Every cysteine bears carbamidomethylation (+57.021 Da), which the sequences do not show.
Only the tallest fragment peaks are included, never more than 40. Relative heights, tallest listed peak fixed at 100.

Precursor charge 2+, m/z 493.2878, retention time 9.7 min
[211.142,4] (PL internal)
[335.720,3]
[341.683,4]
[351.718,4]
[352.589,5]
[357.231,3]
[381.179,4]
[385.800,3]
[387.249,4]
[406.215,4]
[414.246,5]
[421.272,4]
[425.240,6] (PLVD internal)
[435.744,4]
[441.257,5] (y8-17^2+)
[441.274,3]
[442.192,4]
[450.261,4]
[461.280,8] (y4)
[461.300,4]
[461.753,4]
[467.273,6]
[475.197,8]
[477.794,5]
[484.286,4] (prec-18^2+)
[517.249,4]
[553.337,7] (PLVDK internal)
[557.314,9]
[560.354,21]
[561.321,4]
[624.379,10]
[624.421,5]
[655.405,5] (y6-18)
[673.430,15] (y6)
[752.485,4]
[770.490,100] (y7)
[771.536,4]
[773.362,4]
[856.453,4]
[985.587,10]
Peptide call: SQPLVDKAK (prob. 0.80); else anything else (prob. 0.20)

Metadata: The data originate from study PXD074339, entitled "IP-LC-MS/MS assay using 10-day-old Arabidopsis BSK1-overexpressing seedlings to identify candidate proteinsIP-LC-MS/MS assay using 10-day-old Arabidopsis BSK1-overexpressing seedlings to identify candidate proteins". The sample was obtained from Arabidopsis thaliana. The sample: material: seedlings; time: 10 days; extract: anti-GFP immunoprecipitation. Peptides were produced with trypsin as the protease. Run on timsTOF Pro, fragmented with CID.